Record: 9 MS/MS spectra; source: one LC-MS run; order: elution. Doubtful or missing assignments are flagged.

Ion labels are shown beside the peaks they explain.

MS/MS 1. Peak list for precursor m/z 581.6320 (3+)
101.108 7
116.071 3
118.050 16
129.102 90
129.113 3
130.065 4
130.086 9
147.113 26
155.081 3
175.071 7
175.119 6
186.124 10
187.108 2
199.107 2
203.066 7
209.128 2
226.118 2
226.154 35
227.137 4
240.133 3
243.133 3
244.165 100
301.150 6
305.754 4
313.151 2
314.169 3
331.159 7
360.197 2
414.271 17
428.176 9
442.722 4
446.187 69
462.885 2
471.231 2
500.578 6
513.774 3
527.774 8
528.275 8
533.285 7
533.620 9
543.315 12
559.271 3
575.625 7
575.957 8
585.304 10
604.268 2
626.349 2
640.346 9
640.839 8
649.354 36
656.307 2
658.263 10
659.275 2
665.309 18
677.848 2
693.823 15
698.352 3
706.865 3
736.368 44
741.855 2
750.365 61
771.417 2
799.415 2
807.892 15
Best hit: unassigned

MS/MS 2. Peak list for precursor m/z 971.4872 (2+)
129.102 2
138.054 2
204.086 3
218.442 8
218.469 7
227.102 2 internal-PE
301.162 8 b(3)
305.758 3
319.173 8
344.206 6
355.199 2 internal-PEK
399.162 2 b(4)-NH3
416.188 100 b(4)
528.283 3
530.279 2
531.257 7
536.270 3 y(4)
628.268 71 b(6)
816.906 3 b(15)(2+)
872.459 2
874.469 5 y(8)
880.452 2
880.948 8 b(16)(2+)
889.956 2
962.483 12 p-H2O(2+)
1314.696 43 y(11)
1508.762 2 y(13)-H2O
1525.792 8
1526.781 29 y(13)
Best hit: SGRDPN(deam)HFRPAGLPEKY, probability 90%
Calculated monoisotopic mass: 1940.9493 Da
Order not shown by the fragments: S1-R3, P5-N6, H7-R9, P10-L13, P14-E15

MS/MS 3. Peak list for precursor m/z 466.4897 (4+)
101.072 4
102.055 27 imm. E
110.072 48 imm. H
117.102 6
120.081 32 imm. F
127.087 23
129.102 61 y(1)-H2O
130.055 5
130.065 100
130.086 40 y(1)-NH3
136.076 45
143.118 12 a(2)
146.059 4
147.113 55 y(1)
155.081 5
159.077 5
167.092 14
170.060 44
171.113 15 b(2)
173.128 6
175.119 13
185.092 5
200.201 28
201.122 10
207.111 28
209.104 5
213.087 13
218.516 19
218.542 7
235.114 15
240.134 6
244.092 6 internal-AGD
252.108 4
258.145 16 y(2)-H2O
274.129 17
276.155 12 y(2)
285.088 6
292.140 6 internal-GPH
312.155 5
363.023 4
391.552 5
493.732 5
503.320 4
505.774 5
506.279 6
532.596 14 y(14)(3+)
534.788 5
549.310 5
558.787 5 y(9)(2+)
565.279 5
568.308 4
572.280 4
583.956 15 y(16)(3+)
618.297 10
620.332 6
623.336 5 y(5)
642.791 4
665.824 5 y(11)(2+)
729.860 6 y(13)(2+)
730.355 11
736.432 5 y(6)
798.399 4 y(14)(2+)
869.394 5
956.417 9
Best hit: LGPHAGDVEGH(cam)LSFLEK, probability 50%; LGPHAGDVE(cam)GHLSFLEK, probability 20%
The site of the modification is ambiguous.

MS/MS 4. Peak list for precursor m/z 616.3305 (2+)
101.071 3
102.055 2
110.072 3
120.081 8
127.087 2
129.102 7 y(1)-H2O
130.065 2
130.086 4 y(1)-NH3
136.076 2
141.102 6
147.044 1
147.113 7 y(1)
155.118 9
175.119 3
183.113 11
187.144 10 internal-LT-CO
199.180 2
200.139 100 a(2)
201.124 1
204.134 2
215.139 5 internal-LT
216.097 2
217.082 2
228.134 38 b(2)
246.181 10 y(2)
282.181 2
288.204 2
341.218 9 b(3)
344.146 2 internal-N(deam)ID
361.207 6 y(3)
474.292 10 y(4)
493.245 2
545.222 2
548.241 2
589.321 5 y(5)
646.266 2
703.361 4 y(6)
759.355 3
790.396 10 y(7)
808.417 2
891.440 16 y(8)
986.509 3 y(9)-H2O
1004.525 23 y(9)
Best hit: NILTSNN(deam)IDVK, probability 95%
Calculated monoisotopic mass: 1230.6456 Da
Order not shown by the fragments: N1-I2

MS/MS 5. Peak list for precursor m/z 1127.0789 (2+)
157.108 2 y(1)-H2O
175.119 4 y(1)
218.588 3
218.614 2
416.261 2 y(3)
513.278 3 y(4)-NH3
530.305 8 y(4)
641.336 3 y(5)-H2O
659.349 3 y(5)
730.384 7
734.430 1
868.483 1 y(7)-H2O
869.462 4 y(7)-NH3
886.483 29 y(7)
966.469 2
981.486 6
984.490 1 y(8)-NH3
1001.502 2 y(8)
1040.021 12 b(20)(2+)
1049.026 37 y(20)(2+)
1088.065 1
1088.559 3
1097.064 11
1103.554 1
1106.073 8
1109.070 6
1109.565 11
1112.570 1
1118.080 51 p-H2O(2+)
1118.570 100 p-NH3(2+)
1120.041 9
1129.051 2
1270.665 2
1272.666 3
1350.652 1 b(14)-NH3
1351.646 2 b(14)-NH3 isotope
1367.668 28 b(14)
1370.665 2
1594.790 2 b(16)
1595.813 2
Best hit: RGPGGAWAAEVISN(deam)ARENIQR, probability 90%
Calculated monoisotopic mass: 2252.1410 Da
Order not shown by the fragments: G2-S13, A15-R16, I19-Q20

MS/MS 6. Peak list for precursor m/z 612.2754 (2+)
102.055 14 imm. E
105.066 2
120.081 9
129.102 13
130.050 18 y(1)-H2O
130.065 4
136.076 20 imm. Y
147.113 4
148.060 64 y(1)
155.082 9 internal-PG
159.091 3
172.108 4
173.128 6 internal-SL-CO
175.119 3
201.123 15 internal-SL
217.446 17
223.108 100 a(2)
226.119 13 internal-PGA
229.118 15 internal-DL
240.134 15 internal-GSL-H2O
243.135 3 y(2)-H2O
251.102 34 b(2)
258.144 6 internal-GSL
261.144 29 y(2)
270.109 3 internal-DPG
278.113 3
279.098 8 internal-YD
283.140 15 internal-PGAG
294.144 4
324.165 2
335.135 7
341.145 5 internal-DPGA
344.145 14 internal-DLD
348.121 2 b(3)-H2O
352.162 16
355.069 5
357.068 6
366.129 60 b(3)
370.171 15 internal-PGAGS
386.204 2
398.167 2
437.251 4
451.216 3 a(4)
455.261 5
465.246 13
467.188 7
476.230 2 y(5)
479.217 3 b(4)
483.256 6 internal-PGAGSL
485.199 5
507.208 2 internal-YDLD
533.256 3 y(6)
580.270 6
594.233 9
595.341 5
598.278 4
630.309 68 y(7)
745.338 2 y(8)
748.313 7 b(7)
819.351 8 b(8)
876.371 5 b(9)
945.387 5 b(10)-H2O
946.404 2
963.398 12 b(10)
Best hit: SYDLDPGAGSLE, probability 99%
Calculated monoisotopic mass: 1222.5354 Da
Order not shown by the fragments: S1-Y2

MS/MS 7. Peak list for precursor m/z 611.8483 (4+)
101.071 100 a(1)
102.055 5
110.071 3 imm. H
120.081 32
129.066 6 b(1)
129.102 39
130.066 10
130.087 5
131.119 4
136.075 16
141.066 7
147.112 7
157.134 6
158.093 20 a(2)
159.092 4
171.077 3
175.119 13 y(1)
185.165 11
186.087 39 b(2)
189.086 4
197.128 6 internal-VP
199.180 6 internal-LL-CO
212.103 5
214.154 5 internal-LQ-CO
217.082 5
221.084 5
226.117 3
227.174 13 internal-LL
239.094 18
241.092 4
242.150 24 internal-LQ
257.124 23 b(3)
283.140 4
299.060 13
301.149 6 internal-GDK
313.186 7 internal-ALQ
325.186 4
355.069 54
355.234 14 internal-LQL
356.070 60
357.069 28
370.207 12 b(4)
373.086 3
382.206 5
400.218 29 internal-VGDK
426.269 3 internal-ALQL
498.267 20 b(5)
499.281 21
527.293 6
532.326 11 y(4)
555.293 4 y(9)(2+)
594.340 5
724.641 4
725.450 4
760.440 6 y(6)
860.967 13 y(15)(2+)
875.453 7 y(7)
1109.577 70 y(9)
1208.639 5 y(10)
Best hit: (cam)-AGALQLLLVGDKVPHDLDMLLR, probability 85%
Calculated monoisotopic mass: 2443.3621 Da
Order not shown by the fragments: L8-K12, P14-H15, L17-D18, M19-L21

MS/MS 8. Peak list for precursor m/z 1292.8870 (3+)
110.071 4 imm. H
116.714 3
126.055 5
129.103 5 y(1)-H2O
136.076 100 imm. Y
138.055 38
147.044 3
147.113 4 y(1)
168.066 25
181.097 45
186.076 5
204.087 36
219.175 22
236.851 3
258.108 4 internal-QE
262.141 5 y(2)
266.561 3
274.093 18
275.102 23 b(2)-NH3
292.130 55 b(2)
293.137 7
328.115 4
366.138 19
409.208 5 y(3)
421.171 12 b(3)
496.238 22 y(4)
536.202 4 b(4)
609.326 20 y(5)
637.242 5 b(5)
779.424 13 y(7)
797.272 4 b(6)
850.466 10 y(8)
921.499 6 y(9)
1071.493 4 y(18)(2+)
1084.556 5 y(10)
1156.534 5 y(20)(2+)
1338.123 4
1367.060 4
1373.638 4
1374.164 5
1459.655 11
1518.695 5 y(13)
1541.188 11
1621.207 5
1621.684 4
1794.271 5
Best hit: YQEDTC(cam)YGDAGSAFAVHDLEEDTW(diox)YAAGILSFDK, probability 85%
Calculated monoisotopic mass: 3875.6421 Da
Order not shown by the fragments: Y1-Q2, Y7-F14, A15-V16, H17-E21, D22-W24, G28-I29

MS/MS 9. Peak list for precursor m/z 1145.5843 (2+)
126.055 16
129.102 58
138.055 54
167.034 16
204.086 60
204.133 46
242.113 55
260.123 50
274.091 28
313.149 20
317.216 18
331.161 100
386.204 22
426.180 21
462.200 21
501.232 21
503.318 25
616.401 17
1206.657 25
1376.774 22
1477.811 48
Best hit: not identified

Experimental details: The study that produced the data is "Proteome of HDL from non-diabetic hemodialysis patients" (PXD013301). The sample derives from Homo sapiens. The proteins were cleaved with trypsin. MS instrument: Q Exactive.